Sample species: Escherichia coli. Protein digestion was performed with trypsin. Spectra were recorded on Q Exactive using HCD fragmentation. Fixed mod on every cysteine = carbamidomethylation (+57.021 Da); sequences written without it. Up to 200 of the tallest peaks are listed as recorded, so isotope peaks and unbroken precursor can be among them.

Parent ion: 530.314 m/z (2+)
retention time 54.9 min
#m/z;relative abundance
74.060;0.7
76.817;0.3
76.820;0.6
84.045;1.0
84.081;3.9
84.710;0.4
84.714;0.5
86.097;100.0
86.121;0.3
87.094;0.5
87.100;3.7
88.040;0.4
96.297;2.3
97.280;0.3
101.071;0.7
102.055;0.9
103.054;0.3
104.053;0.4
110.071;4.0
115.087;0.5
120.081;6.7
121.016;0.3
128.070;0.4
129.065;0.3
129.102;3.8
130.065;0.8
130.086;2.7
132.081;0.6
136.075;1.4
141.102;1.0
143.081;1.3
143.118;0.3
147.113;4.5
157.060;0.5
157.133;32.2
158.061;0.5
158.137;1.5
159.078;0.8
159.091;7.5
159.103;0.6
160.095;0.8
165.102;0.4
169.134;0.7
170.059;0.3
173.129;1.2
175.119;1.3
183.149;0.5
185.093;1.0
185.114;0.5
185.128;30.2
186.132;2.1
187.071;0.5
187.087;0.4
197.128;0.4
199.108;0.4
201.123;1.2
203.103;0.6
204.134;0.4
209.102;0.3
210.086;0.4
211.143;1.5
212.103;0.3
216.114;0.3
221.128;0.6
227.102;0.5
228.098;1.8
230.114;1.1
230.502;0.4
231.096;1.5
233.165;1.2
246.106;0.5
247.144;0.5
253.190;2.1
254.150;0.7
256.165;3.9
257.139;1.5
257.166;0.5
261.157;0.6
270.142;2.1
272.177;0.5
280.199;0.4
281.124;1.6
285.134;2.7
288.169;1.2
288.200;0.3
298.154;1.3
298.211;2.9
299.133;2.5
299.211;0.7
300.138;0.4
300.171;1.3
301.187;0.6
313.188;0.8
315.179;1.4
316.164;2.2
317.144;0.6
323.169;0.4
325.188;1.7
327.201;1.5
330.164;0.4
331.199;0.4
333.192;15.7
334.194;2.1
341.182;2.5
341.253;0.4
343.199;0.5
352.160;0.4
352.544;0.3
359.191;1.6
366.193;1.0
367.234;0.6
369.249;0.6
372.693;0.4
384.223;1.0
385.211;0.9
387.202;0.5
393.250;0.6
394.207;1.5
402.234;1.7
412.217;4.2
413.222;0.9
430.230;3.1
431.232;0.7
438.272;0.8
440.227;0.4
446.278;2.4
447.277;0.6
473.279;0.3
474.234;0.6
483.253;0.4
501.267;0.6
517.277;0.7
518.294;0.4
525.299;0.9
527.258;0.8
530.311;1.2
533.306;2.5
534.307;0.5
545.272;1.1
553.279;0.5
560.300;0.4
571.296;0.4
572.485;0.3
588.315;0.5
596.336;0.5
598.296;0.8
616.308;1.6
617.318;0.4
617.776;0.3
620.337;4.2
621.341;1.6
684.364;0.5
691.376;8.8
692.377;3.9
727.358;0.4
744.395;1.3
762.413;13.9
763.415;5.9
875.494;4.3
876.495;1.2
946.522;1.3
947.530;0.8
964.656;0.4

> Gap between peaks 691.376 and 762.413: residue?
The spacing of 71.037 matches alanine (A), whose residue mass is 71.037.

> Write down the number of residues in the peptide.
The peptide is 10 residues long.

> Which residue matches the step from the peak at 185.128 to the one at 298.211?
That is a gap of 113.083, so it matches leucine or isoleucine (L/I) (residue mass 113.084).

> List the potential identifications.
LAIAASSLWK - 99%

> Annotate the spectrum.
immonium K-NH3 = 84.081, immonium L/I = 86.097, immonium L/I 13C = 87.100, int(AA-CO) = 115.087, y1-H2O = 129.102, y1-NH3 = 130.086, int(AA) = 143.081, y1 = 147.113, a2 = 157.133, a2 13C = 158.137, int(AS) = 159.078, immonium W = 159.091, immonium W 13C = 160.095, int(SL-CO) = 173.129, b2 = 185.128, b2 13C = 186.132, int(SL) = 201.123, int(AAS-H2O) = 212.103, int(ASS-H2O) = 228.098, int(AAS) = 230.114, int(ASS) = 246.106, int(AIA) = 256.165, int(AIA) 13C = 257.166, int(LW-CO) = 272.177, b3-H2O = 280.199, b3 = 298.211, b3 13C = 299.211, int(LW) = 300.171, y2-H2O = 315.179, y2-NH3 = 316.164, int(AASS) = 317.144, int(AIAA) = 327.201, y2 = 333.192, y2 13C = 334.194, a4 = 341.253, int(IAAS) = 343.199, int(ASSL) = 359.191, b4 = 369.249, int(SLW) = 387.202, y3 = 446.278, int(SSLW) = 474.234, prec^2 = 530.311, y4 = 533.306, y4 13C = 534.307, b7-H2O = 596.336, y5 = 620.337, y5 13C = 621.341, y6 = 691.376, y6 13C = 692.377, y7-H2O = 744.395, y7 = 762.413, y7 13C = 763.415, y8 = 875.494, y8 13C = 876.495, y9 = 946.522, y9 13C = 947.530

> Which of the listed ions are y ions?
y1, y2, y3, y4, y5, y6, y7, y8 and y9.